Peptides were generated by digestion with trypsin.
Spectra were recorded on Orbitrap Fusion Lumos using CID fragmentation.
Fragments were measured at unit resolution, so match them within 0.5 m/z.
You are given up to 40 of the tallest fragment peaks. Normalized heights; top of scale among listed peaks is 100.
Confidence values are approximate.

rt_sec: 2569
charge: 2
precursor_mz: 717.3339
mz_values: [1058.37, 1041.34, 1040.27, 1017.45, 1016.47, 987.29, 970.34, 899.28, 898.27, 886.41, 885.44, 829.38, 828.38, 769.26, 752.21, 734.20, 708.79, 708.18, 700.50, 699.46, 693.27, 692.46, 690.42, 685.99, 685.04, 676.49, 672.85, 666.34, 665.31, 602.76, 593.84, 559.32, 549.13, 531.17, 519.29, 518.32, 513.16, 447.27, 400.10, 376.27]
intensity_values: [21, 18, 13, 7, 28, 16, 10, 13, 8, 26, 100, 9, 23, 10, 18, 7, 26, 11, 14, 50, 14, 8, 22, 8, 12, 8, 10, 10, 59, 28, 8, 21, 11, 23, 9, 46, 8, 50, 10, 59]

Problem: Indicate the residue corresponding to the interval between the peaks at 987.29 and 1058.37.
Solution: The step is 71.08; alanine (A) has residue mass 71.04 and matches it.

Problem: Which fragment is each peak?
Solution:
y1 +K[+229.1629]: 376.27
y2 +A: 447.27
y3 +A: 518.32
y4 +M[+15.9949]: 665.31
y5 +Y: 828.38
y6 +G: 885.44
y7 +M: 1016.47
y8²⁺ +T: 559.32
y9²⁺ +S: 602.76
b5: 549.13
b7 +GY: 769.26
b9 +M[+15.9949]A: 987.29
b10 +A: 1058.37
y9-H2O²⁺: 593.84
b4-H2O: 400.10
b5-H2O: 531.17
b7-NH3: 752.21
b8-H2O: 898.27
b8-NH3: 899.28
b9-NH3: 970.34
b10-H2O: 1040.27
b10-NH3: 1041.34
parent-H2O²⁺: 708.18
y3+i: 519.29
y4+i: 666.34
y5+i: 829.38
y6+i: 886.41
y7+i: 1017.45

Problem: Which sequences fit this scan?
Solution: {"DNSTMGYM[+15.9949]AAK[+229.1629]": "secure"}